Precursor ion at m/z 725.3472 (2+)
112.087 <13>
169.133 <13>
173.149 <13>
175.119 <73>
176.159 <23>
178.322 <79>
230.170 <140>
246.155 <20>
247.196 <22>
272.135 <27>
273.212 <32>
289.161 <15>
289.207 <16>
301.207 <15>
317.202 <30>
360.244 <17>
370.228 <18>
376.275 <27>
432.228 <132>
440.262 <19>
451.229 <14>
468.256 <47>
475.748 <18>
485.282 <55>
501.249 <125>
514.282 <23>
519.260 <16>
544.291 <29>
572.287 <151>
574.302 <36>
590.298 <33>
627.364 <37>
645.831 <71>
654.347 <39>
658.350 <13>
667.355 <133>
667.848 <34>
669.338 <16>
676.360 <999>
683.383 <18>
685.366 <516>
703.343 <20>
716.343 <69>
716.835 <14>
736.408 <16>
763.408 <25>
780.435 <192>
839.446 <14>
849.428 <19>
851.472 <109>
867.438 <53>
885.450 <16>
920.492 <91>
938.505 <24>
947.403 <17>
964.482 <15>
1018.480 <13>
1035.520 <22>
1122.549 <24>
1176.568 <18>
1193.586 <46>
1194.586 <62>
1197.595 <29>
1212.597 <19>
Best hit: (+229.16)-SDS(+79.97)APPTPVNR - very high
Chemical formula: C55[13C]4H98N16[15N]O23P | Error: -4.5 ppm | Matched intensity: 60% | Backbone bonds with an ion: 8 of 10 | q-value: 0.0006 | Organism: Mus musculus | Residues whose order the peaks leave open: P6-T7, P8-V9
Peak labels: 112.09 -> imm R-NH3, 175.12 -> y1, 230.17 -> intact tag, 272.14 -> y2-NH3, 289.16 -> y2, 289.21 -> a1, 317.20 -> b1, 432.23 -> b2, 468.26 -> y4-NH3, 485.28 -> y4, 501.25 -> b3-H3PO4, 572.29 -> b4-H3PO4, 669.34 -> b5-H3PO4, 676.36 -> parent-H3PO4++, 683.38 -> y6, 716.34 -> parent-H2O++, 716.84 -> parent-NH3++, 763.41 -> y7-NH3, 780.44 -> y7, 851.47 -> y8, 867.44 -> b7-H3PO4, 920.49 -> y9-H3PO4, 947.40 -> b7-H2O, 1035.52 -> y10-H3PO4

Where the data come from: Source species: Mus musculus. Experimental condition: strain: C57BL/6J; material: quadriceps muscle; extract: TiO2 phosphopeptide enrichment (acetyl-lysine flow-through); sex: female; mixed groups: young, aged, aged + Corylin, pooled reference. The protease used was trypsin. Instrument | Orbitrap Fusion Lumos.